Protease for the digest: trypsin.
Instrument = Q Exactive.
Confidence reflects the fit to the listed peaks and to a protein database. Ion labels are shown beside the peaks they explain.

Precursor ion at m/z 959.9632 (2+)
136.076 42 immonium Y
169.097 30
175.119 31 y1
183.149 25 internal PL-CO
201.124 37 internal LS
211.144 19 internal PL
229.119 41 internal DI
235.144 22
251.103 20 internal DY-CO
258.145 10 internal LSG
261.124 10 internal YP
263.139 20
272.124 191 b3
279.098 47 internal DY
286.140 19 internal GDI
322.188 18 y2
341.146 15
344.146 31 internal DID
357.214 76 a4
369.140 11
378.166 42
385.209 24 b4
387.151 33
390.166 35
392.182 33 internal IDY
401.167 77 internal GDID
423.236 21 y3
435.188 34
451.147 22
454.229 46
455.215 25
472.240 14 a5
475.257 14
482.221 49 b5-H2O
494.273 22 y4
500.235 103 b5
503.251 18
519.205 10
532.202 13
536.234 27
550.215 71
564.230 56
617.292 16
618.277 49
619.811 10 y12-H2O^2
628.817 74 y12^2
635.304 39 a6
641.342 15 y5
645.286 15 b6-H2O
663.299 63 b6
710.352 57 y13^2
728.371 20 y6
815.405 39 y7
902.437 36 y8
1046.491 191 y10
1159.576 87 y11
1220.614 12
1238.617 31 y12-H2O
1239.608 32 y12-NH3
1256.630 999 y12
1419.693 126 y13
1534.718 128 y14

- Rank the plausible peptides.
  VGDIDYPLSGSSSFATFR, 99%

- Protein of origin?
  Type VI secretion system baseplate subunit TssF (tssF, A0A6L9JJT1), residues 449 to 466.